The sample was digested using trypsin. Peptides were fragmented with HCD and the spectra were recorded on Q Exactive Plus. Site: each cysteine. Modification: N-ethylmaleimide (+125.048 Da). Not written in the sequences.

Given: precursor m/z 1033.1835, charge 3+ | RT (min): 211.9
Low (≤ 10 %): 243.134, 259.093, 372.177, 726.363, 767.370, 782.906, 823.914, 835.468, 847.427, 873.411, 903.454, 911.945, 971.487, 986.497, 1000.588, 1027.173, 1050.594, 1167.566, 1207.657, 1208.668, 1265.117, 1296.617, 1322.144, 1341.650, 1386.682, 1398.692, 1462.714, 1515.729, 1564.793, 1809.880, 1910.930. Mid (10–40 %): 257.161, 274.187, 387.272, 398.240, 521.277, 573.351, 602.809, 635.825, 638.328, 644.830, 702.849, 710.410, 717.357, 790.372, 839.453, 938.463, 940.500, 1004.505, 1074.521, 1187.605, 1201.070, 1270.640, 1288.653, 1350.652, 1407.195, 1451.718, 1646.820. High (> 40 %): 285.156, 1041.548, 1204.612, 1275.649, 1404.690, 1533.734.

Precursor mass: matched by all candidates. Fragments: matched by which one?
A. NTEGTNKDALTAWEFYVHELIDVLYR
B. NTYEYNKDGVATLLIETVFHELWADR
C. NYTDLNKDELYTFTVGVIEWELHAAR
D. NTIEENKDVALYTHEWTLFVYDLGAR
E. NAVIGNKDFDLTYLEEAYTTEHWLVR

NAVIGNKDFDLTYLEEAYTTEHWLVR, choice E. b and y ions matched to peaks: 0 for A, 2 for B, 0 for C, 2 for D and 37 for E.

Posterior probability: 99%
Fragment assignments: 274.187: y2 | 387.272: y3 | 573.351: y4 | 710.410: y5 | 839.453: y6 | 940.500: y7 | 1041.548: y8 | 521.277: y8 2+ | 1204.612: y9 | 602.809: y9 2+ | 1275.649: y10 | 638.328: y10 2+ | 1404.690: y11 | 702.849: y11 2+ | 1533.734: y12 | 767.370: y12 2+ | 1646.820: y13 | 823.914: y13 2+ | 1809.880: y14 | 1910.930: y15 | 1201.070: y19 2+ | 1265.117: y20 2+ | 1322.144: y21 2+ | 1350.652: y22 2+ | 1407.195: y23 2+ | 971.487: y24 3+ | 285.156: b3 | 398.240: b4 | 1074.521: b10 | 1187.605: b11 | 1288.653: b12 | 644.830: b12 2+ | 1451.718: b13 | 726.363: b13 2+ | 1564.793: b14 | 782.906: b14 2+ | 847.427: b15 2+ | 911.945: b16 2+ | 1386.682: y11-H2O | 1515.729: y12-H2O | 1341.650: y22-H2O 2+ | 1398.692: y23-NH3 2+ | 1270.640: b12-H2O | 635.825: b12-H2O 2+ | 717.357: b13-H2O 2+ | 938.463: b17-H2O 2+ | 257.161: a3 | 1027.173: parent-H2O 3+ | 243.134: int(LE) | 259.093: int(EE) | 372.177: int(LEE)